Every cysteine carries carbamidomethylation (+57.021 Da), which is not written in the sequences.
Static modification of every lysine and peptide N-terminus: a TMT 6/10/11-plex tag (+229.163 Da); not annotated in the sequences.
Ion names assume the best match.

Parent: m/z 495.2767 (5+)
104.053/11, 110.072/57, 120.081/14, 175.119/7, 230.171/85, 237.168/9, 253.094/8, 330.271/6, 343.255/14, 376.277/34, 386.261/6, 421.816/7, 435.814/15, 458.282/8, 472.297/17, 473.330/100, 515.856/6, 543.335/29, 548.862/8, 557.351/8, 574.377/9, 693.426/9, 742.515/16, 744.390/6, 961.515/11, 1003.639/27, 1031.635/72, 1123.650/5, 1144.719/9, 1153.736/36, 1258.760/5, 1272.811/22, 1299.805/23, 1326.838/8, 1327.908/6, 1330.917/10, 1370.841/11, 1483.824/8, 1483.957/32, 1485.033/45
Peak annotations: 104.053 -> imm. M, 110.072 -> imm. H, 230.171 -> whole tag, 237.168 -> y2^2+, 253.094 -> int(DH), 343.255 -> b1, 376.277 -> y1, 472.297 -> b2, 473.330 -> y2, 543.335 -> b3, 557.351 -> y3-NH3, 574.377 -> y3, 693.426 -> y4-H2O, 1003.639 -> a5, 1031.635 -> b5, 1144.719 -> b6, 1258.760 -> b7
Rank 1: LEAMKLNECVDHTPK, almost certain, 99%
Bond coverage: 9 of 14
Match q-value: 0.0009
Observed mass: 2471.347 Da
Stretches of unproven order: M4-K5, E8-H12

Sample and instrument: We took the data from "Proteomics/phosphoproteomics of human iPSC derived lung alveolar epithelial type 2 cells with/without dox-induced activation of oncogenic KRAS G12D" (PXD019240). The sample was sourced from Homo sapiens. Recorded for this sample: strain: iPSC line with NKX2-1 GFP and SFTPC tdTomato reporters; material: iPSC-derived alveolar epithelial type 2 cells; genotype: doxycycline-inducible KRAS G12D in AAVS1; extract: whole proteome; tmt mix: doxycycline vs vehicle. The digest was prepared with trypsin. Measured on Q Exactive HF-X. Note that fragments of known charge are reported as if singly charged.